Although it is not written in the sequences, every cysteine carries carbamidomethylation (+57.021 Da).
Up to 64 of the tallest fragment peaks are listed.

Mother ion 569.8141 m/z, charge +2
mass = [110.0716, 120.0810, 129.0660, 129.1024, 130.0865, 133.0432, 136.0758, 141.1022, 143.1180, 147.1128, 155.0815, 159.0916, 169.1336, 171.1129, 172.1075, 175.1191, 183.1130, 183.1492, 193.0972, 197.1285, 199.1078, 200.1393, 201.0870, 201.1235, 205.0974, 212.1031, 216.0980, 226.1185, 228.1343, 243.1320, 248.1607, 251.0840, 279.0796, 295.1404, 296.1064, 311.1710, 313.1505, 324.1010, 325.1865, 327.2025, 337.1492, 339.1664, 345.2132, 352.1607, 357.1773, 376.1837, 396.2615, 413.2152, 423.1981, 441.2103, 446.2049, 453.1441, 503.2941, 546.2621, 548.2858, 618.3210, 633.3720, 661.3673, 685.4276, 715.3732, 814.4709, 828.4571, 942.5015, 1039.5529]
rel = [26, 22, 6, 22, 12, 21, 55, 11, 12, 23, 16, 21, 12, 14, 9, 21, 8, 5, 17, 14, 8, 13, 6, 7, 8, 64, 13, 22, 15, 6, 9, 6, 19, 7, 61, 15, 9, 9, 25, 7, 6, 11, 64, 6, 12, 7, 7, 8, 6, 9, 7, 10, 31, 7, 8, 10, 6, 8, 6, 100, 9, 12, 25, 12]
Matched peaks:
mz,ion
175.1191,y1 +R
503.2941,y4 +IQS
618.3210,y5 +D
715.3732,y6 +P
828.4571,y7 +L
942.5015,y8 +N
1039.5529,y9 +P
197.1285,b2 +VP
311.1710,b3 +N
169.1336,a2
325.1865,internal PNL
357.1773,internal DIQ
Ranked matches:
- VPNLPDIQSR	secure
Mods: none
Formula: C49H83N15O16
Theoretical neutral mass: 1137.6142 Da
Cleavages seen: 7 of 9
Observed mass: 1137.614 Da
Order not shown by the fragments: I7-S9

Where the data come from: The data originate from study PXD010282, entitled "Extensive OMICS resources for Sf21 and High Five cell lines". Species listed for the study: Spodoptera frugiperda and Trichoplusia ni. Sample conditions: strain: Sf21; material: cells; extract: tryptic peptides, high pH reversed-phase prefractionated; method: MaxQuant Andromeda peak list, HCD FTMS. Protein cleavage by trypsin. These are deconvoluted peaks, so an ion of higher charge, the precursor included, can appear at its 1+ m/z.